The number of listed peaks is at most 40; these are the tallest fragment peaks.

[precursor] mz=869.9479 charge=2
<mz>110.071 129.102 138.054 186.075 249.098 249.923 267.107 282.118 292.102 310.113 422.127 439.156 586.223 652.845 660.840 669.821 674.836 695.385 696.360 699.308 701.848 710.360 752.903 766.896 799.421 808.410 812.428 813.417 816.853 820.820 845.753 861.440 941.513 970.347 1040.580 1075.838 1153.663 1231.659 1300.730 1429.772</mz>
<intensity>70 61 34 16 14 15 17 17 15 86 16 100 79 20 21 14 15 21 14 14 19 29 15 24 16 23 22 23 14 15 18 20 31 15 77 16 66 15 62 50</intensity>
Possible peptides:
#1 DGHEFIVKREHALTS (99%)
Modified residues: none
Formula: C76H119N23O24
Calculated mass: 1737.8798 Da
Matched intensity: 69%
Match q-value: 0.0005
From protein: Elongin-C (ELOC, Q15369)
Position in protein: 25-39
Organism: Homo sapiens
Neutral mass: 1737.881 Da
Assignments:
* 439.156 = b4
* 310.113 = b3
* 586.223 = b5
* 1040.580 = y9
* 110.071 = imm H
* 1153.663 = y10
* 1300.730 = y11
* 1429.772 = y12
* 941.513 = y8
* 710.360 = b12(2+)
* 766.896 = b13(2+)
* 813.417 = y7
* 808.410 = b14-H2O(2+)
* 812.428 = y14(2+)
* 701.848 = b12-NH3(2+)
* 267.107 = HE internal
* 282.118 = a3
* 674.836 = b11(2+)
* 292.102 = b3-H2O
* 249.098 = HE-H2O internal
* 699.308 = b6

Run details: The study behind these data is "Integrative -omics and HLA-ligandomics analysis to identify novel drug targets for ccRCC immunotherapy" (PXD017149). The sample was taken from Homo sapiens. Sample details: material: tumor tissue; clinical group: clear cell renal cell carcinoma; extract: HLA class II peptides (Tü39 and L243 immunoprecipitation). The peptides under study were measured in the absence of a protease digestion step. Recorded with HCD fragmentation (instrument: LTQ Orbitrap).